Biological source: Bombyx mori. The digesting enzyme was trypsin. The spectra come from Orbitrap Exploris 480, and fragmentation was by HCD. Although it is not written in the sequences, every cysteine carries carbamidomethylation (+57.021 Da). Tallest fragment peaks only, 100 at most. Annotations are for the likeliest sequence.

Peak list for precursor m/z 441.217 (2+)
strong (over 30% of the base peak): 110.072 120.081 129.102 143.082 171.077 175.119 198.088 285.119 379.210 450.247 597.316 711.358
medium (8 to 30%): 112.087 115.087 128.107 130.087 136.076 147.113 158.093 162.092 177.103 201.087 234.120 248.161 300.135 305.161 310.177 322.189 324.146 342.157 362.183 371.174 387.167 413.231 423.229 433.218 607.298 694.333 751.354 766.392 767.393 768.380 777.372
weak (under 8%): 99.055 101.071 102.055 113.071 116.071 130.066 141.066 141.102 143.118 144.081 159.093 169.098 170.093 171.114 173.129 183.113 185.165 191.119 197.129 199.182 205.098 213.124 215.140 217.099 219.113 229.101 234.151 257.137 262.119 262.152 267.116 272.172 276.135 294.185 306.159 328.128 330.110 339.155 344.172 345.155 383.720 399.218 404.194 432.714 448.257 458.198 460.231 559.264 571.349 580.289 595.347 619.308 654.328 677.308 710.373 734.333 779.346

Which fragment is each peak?
175.12 y1 +R, 322.19 y2 +F, 379.21 y3 +G, 450.25 y4 +A, 597.32 y5 +F, 711.36 y6 +N, 768.38 y7 +G, 171.08 b2 +(+26)-SG, 285.12 b3 +N, 158.09 y1-17, 305.16 y2-17, 362.18 y3-17, 433.22 y4-17, 580.29 y5-17, 694.33 y6-17, 751.35 y7-17, 143.08 a2, 177.10 internal GF-28, 191.12 internal FA-28, 205.10 internal GF, 219.11 internal FA, 262.12 internal NF, 276.14 internal FAG, 112.09 immonium R-17, 120.08 immonium F

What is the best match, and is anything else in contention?
(+26)-SGNFAGFR [0.90]

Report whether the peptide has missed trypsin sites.
None were missed.

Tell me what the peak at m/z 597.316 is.
The peak at m/z 597.316 comes from y5, that is, the last 5 residues (FAGFR), charge 1+.

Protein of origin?
Fibroin light chain (FIBL, P21828), residues 116 to 123; number of other genes with the same peptide: 5.